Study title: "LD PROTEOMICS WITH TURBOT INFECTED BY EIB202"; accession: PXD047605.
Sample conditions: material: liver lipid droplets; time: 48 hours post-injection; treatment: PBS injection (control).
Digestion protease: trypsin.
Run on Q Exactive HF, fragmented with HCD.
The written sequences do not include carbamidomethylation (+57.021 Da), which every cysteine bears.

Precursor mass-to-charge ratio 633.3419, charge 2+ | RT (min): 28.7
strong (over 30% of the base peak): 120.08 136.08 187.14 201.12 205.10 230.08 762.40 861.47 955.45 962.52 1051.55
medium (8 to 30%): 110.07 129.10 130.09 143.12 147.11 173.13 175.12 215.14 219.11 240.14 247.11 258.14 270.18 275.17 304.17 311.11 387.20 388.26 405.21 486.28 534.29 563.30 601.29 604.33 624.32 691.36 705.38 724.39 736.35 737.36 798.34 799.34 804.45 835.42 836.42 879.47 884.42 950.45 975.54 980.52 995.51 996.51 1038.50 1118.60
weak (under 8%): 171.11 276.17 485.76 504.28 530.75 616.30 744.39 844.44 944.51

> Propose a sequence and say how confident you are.
1. FGVTVGTSEIQK [99%]

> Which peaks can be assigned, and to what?
147.11 y1+ | 275.17 y2+ | 388.26 y3+ | 604.33 y5+ | 705.38 y6+ | 762.40 y7+ | 861.47 y8+ | 962.52 y9+ | 1118.60 y11+ | 205.10 b2+ | 304.17 b3+ | 405.21 b4+ | 504.28 b5+ | 129.10 y1-H2O+ | 130.09 y1-NH3+ | 258.14 y2-NH3+ | 744.39 y7-H2O+ | 844.44 y8-NH3+ | 944.51 y9-H2O+ | 387.20 b4-H2O+ | 486.28 b5-H2O+ | 276.17 a3+ | 173.13 internal VT-CO | 201.12 internal VT | 120.08 imm F

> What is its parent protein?
COMM domain-containing protein (F2P81_011337, A0A6A4STM3), residues 74 to 85 (shared; other genes: 1).

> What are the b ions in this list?
b2, b3, b4 and b5.